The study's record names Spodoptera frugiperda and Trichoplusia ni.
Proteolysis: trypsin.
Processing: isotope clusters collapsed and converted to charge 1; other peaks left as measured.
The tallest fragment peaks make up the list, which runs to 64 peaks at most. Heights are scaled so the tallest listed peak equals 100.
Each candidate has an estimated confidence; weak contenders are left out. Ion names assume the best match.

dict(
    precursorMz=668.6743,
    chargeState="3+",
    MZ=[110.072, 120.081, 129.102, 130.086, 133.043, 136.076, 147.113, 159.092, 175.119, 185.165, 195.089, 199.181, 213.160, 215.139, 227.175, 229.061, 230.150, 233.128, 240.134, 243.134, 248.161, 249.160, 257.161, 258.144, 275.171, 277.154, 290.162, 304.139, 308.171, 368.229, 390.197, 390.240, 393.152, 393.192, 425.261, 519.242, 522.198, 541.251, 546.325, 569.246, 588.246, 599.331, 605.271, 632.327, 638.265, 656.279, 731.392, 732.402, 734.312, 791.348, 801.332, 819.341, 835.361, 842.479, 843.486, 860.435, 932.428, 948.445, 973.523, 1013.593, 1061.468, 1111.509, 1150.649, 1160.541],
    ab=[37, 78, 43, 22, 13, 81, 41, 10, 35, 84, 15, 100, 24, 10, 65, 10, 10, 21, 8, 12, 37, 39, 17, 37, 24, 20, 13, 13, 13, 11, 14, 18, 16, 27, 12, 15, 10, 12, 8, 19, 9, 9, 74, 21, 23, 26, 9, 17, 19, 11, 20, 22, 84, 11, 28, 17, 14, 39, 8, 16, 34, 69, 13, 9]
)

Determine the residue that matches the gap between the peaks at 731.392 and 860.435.
Observed difference: 129.043. Matching residue: glutamate (E). Residue mass: 129.043.

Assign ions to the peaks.
147.11 y1+, 275.17 y2+, 390.20 y3+, 519.24 y4+, 632.33 y5+, 731.39 y6+, 860.44 y7+, 973.52 y8+, 213.16 b2+, 129.10 y1-H2O+, 130.09 y1-NH3+, 257.16 y2-H2O+, 258.14 y2-NH3+, 185.17 a2+, 569.25 internal PYGNH, 656.28 internal PYGNHS, 110.07 imm. H, 136.08 imm. Y

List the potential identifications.
LVPYGNHSYIEVLEDQK (99%)

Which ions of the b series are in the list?
b2.

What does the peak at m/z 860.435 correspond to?
The peak at m/z 860.435 is y7+: the last 7 residues (EVLEDQK), charge 1+.

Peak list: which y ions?
y1, y2, y3, y4, y5, y6, y7 and y8.

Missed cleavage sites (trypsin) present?
Zero missed sites.